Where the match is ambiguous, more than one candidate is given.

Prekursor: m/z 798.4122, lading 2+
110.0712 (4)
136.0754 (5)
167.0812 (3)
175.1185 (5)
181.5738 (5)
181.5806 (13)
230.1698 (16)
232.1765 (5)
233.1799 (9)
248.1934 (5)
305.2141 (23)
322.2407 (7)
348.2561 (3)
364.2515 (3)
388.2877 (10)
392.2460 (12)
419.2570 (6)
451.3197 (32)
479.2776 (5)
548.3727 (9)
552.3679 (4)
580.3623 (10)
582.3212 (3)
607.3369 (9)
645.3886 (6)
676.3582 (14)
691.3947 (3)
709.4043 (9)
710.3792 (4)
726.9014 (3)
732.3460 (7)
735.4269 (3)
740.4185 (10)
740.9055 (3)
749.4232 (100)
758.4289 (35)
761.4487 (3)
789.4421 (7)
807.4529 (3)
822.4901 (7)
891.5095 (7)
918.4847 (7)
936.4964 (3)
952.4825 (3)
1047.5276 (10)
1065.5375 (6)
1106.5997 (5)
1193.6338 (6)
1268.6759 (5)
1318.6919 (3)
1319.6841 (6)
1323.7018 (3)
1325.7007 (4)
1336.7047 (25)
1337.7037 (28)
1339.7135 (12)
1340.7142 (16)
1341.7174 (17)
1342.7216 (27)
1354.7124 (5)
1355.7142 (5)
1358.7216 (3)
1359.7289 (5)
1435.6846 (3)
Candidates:
1) [+304.2071]-SSQS[+79.9663]LEEK[+304.2071] [very high, 99%]
Mods: a TMTpro tag on the N-terminus, phosphorylation on S4 and a TMTpro tag on K8
Cleavages seen: 7 of 7
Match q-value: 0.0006
Measured neutral mass: 1594.810 Da
Order not shown by the fragments: none
Assignments:
110.0712 (4) = none
136.0754 (5) = none
167.0812 (3) = none
175.1185 (5) = none
181.5738 (5) = none
181.5806 (13) = none
230.1698 (16) = none
232.1765 (5) = none
233.1799 (9) = none
248.1934 (5) = none
305.2141 (23) = whole tag
322.2407 (7) = none
348.2561 (3) = none
364.2515 (3) = a1
388.2877 (10) = none
392.2460 (12) = b1
419.2570 (6) = none
451.3197 (32) = y1
479.2776 (5) = b2
548.3727 (9) = none
552.3679 (4) = none
580.3623 (10) = y2
582.3212 (3) = none
607.3369 (9) = b3
645.3886 (6) = none
676.3582 (14) = b4-H3PO4
691.3947 (3) = y3-H2O
709.4043 (9) = y3
710.3792 (4) = none
726.9014 (3) = none
732.3460 (7) = none
735.4269 (3) = none
740.4185 (10) = none
740.9055 (3) = none
749.4232 (100) = p-H3PO4++
758.4289 (35) = none
761.4487 (3) = none
789.4421 (7) = b5-H3PO4
807.4529 (3) = none
822.4901 (7) = y4
891.5095 (7) = y5-H3PO4
918.4847 (7) = b6-H3PO4
936.4964 (3) = none
952.4825 (3) = none
1047.5276 (10) = b7-H3PO4
1065.5375 (6) = none
1106.5997 (5) = y7-H3PO4
1193.6338 (6) = none
1268.6759 (5) = none
1318.6919 (3) = none
1319.6841 (6) = none
1323.7018 (3) = none
1325.7007 (4) = none
1336.7047 (25) = none
1337.7037 (28) = none
1339.7135 (12) = none
1340.7142 (16) = none
1341.7174 (17) = none
1342.7216 (27) = none
1354.7124 (5) = none
1355.7142 (5) = none
1358.7216 (3) = none
1359.7289 (5) = none
1435.6846 (3) = none

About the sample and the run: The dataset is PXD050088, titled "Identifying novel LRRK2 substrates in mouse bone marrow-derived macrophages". The analysed material came from Mus musculus. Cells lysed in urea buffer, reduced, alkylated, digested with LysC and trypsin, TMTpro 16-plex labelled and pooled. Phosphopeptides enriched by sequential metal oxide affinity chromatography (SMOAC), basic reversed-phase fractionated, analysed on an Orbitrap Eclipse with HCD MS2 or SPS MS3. Protease for the digest: trypsin. Peptides were fragmented with HCD and the spectra were recorded on Orbitrap Eclipse.